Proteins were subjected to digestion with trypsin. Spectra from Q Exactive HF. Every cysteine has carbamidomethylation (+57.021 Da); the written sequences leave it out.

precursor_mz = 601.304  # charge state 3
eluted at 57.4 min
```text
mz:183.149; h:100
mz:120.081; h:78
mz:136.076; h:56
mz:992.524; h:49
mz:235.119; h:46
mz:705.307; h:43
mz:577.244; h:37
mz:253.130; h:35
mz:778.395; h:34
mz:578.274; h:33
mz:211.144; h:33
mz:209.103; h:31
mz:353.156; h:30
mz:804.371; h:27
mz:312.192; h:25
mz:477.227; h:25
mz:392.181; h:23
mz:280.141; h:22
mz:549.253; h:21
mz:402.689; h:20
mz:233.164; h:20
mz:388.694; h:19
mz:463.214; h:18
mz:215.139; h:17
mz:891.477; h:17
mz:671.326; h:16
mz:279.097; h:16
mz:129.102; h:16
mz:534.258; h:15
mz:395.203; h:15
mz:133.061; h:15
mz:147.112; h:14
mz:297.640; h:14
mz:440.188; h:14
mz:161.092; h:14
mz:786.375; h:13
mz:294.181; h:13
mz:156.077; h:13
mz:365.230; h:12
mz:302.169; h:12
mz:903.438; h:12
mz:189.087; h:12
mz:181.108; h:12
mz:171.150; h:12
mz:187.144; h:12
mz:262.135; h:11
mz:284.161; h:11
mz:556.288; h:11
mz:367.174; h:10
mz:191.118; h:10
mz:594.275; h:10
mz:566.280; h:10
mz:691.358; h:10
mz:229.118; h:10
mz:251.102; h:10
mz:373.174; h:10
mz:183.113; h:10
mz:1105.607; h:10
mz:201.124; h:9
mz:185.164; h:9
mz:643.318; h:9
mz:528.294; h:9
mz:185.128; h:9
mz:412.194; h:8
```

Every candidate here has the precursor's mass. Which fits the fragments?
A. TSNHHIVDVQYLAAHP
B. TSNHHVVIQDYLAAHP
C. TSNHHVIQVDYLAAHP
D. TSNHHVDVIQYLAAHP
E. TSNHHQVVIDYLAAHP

Best fit: E

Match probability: 99%
Peak labels:
- 253.130: y2
- 395.203: y4
- 786.375: y7
- 189.087: b2
- 440.188: b4
- 577.244: b5
- 705.307: b6
- 353.156: b6(2+)
- 804.371: b7
- 402.689: b7(2+)
- 903.438: b8
- 566.280: b10(2+)
- 235.119: y2-H2O
- 161.092: a2
- 412.194: a4
- 549.253: a5
- 280.141: internal AAH
- 392.181: internal IDY
- 463.214: internal DYLA
- 136.076: Imm-Y